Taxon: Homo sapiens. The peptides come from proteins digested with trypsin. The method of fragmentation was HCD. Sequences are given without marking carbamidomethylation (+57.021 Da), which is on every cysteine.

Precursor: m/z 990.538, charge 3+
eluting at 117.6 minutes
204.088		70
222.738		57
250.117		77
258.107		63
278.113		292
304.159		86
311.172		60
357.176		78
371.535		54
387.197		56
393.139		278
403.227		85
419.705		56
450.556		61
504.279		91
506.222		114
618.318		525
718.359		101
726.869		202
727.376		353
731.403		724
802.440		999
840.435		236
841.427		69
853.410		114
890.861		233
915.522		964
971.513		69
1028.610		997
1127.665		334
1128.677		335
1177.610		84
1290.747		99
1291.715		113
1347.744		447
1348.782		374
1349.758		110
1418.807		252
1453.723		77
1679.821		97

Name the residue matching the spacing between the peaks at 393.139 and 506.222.
The spacing of 113.083 matches leucine or isoleucine (L/I), whose residue mass is 113.084.

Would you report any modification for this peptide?
Nope.

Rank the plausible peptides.
#1 NYDLSFLKTIQEVAGYVLIALNTVER (prob. 99%)

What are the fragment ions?
250.117 (a2) | 258.107 (QE internal) | 278.113 (b2) | 304.159 (y2) | 357.176 (QEV internal) | 393.139 (b3) | 403.227 (y3) | 504.279 (y4) | 506.222 (b4) | 618.318 (y5) | 718.359 (b12-NH3^2) | 726.869 (b12^2) | 727.376 (b12^2 iso1) | 731.403 (y6) | 802.440 (y7) | 840.435 (b15^2) | 853.410 (b7) | 915.522 (y8) | 971.513 (b17^2) | 1028.610 (y9) | 1127.665 (y10) | 1128.677 (y10 iso1) | 1177.610 (b10-H2O) | 1290.747 (y11) | 1347.744 (y12) | 1418.807 (y13)

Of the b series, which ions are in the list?
b2, b3, b4, b7, b12, b15 and b17.

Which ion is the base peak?
The peak at m/z 802.440 belongs to y7, i.e. the last 7 residues (ALNTVER), charge 1+.